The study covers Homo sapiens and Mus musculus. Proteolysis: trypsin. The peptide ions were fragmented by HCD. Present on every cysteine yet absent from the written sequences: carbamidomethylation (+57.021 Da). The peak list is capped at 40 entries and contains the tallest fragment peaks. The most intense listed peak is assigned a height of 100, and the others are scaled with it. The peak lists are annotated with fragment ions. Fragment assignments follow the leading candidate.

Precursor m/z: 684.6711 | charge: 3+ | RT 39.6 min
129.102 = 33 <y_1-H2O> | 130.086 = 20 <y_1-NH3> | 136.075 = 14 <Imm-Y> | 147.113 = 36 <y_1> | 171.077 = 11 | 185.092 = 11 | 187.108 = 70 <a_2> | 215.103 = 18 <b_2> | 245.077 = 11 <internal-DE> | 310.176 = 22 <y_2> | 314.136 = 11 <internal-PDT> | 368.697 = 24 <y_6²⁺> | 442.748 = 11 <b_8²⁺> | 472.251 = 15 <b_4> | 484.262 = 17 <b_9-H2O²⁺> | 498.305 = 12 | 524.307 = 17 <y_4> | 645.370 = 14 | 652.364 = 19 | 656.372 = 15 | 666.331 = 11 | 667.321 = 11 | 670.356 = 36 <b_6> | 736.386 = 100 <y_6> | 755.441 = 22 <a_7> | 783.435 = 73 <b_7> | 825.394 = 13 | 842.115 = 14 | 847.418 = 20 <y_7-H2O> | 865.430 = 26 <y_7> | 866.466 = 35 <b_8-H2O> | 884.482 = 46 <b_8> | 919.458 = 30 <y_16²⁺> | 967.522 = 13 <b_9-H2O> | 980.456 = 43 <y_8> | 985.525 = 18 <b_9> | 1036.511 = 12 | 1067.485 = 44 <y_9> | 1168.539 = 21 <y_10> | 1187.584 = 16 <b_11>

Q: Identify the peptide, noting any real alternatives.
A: DVTRPTITTSDEPDTLYK
Certainty: 90%

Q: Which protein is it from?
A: Small ribosomal subunit protein uS10m (Mrps10, Q80ZK0, Mus musculus), residues 16 to 33.

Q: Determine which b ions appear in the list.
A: b2, b4, b6, b7, b8, b9 and b11.